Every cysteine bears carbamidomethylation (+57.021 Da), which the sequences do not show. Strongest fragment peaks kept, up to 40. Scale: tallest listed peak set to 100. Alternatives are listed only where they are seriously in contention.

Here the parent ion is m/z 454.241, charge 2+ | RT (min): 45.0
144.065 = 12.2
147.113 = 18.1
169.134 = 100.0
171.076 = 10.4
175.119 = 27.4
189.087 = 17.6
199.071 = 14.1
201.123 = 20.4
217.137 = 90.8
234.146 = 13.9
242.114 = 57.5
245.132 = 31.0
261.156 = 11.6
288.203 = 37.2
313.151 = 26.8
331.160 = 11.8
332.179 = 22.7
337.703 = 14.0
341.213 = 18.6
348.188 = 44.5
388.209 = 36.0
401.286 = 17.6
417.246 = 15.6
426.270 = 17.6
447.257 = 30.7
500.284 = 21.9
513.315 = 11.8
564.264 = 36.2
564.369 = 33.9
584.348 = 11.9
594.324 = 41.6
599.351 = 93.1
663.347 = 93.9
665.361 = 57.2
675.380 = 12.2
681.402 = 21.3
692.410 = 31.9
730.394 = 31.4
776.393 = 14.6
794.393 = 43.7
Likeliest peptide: LMVM[Oxidation]EIR
ID confidence: 99%
PTMs: oxidation on M4 | Matched intensity: 40% | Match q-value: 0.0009 | Protein: Proteasome activator complex subunit 1 (PSME1, Q4U5R3) | Position in protein: 214-220 | Neutral mass: 906.467 Da | Stretches of unproven order: V3-M4
Interpreted peaks:
663.347  y5
599.351  y5-CH4SO
217.137  a2
794.393  y6
288.203  y2
730.394  y6-CH4SO
245.132  b2
175.119  y1
332.179  y5^2+
500.284  y4-CH4SO
417.246  y3

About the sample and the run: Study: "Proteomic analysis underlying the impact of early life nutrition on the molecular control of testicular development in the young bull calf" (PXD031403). Organism of origin: Bos taurus. Digestion of the proteins employed trypsin. Precursors were fragmented using HCD; instrument: Q Exactive.